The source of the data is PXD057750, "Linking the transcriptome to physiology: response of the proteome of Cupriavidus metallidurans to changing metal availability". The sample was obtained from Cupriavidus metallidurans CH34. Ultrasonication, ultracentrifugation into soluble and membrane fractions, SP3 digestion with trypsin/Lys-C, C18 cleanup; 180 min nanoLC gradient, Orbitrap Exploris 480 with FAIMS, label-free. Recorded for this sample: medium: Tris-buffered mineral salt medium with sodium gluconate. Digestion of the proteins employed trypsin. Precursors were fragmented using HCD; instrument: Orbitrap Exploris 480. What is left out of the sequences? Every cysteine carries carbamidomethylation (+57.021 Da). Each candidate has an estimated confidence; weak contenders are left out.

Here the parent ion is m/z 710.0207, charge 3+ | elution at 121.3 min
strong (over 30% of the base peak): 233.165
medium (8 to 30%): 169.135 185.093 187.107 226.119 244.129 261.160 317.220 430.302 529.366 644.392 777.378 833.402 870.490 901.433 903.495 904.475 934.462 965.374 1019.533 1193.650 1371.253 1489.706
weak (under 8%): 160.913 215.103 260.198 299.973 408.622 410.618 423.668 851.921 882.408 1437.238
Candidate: FLADKPSGM[Oxidation]FDMQDVLGLK
P(correct): 0.90
Other candidates: none
PTMs: oxidation on M9; Elemental formula: C95H150N22O29S2; Share of listed intensity explained: 61%; Backbone bonds with an ion: 8 of 18; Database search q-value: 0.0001; Protein: 4-hydroxy-tetrahydrodipicolinate reductase (dapB, Q1LJ29); Location: 247-265; Species: Cupriavidus metallidurans; Residues whose order the peaks leave open: F1-L2, A3-K5, P6-D11, M12-Q13, L18-K19
Matched peaks: 260.20 y2 | 317.22 y3 | 430.30 y4 | 529.37 y5 | 644.39 y6 | 903.50 y8 | 777.38 y14^2 | 934.46 y17^2 | 261.16 b2 | 233.17 a2 | 185.09 internal-PS | 187.11 internal-DV-CO | 215.10 internal-DV | 244.13 internal-DK